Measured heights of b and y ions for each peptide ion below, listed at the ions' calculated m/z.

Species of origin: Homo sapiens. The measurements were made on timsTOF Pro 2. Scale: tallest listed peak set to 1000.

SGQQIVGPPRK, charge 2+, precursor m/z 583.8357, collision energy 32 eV
(273.119,398) b3+
(400.267,126) y3+
(401.178,345) b4+
(497.319,640) y4+
(514.262,502) b5+
(554.341,686) y5+
(613.330,406) b6+
(653.409,1000) y6+
(766.493,303) y7+
(894.552,502) y8+
(1020.559,268) b10+
(1079.632,287) y10+

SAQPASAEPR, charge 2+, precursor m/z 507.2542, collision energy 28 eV
(272.172,295) y2+
(472.251,144) y4+
(559.283,258) y5+
(630.321,150) y6+
(727.373,1000) y7+
(855.432,224) y8+

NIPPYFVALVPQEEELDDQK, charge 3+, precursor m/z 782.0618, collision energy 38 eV
(390.198,299) y3+
(505.225,177) y4+
(615.778,1000) y10++
(618.309,189) y5+
(665.312,279) y11++
(732.372,243) b6+
(747.352,348) y6+
(831.440,370) b7+
(876.395,54) y7+
(880.441,375) y15++
(902.477,86) b8+
(1005.437,127) y8+
(1015.561,25) b9+
(1059.026,328) y18++
(1114.630,186) b10+
(1133.496,137) y9+
(1230.548,223) y10+
(1442.701,164) y12+

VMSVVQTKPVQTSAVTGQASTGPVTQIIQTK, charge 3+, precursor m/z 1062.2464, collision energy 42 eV
(248.160,921) y2+
(376.219,319) y3+
(417.217,597) b4+
(514.311,287) y9++
(516.285,528) b5+
(542.822,458) y10++
(602.387,926) y5+
(636.862,519) y12++
(644.344,282) b6+
(728.895,588) b14++
(730.446,440) y6+
(736.409,241) y14++
(745.391,315) b7+
(764.920,750) y15++
(778.429,787) b15++
(815.444,1000) y16++
(828.953,746) b16++
(831.493,449) y7+
(873.486,509) b8+
(921.493,588) b18++
(957.012,51) b19++
(1000.528,523) b20++
(1027.615,245) y9+
(1051.052,287) b21++
(1079.562,259) b22++
(1084.636,343) y10+
(1156.626,421) y23++
(1177.623,639) b24++
(1185.684,366) y11+
(1220.674,551) y24++
(1228.147,542) b25++
(1272.716,306) y12+
(1335.227,273) y26++
(1343.753,597) y13+
(1348.718,449) b27++
(1405.260,236) b28++
(1456.783,361) b14+
(1469.289,278) b29++
(1528.833,185) y15+
(1555.851,472) b15+
(1629.881,370) y16+
(1656.899,301) b16+

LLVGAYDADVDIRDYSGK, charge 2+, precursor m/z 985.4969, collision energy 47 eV
(454.302,1000) b5+
(725.358,682) y6+
(803.430,258) b8+
(838.442,616) y7+
(1353.628,351) y12+

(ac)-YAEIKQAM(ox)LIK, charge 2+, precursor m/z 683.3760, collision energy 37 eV
(373.281,480) y3+
(719.412,768) y6+
(775.398,904) b6+
(993.471,240) b8+
(1106.555,1000) b9+
(1219.639,816) b10+

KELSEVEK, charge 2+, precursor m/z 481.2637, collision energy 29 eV
(375.224,498) y3+
(587.304,670) b5+
(686.372,1000) b6+
(704.383,498) y6+
(815.415,758) b7+
(833.425,363) y7+

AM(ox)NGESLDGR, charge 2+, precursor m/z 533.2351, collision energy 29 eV
(232.140,670) y2+
(333.123,688) b3+
(347.167,527) y3+
(390.144,605) b4+
(460.251,399) y4+
(519.187,468) b5+
(547.283,1000) y5+
(676.326,422) y6+
(733.348,555) y7+
(847.390,665) y8+

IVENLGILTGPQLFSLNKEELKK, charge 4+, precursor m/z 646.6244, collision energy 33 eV
(444.761,744) y7++
(501.303,643) y8++
(569.329,533) b5+
(618.353,899) y10++
(626.351,432) b6+
(646.377,417) y5+
(738.925,729) y12++
(739.435,432) b7+
(787.451,779) y13++
(815.962,136) y14++
(866.486,1000) y15++
(888.515,623) y7+
(923.028,648) y16++
(1001.599,437) y8+
(1008.080,583) y18++
(1088.631,633) y9+
(1235.699,286) y10+
(1348.783,387) y11+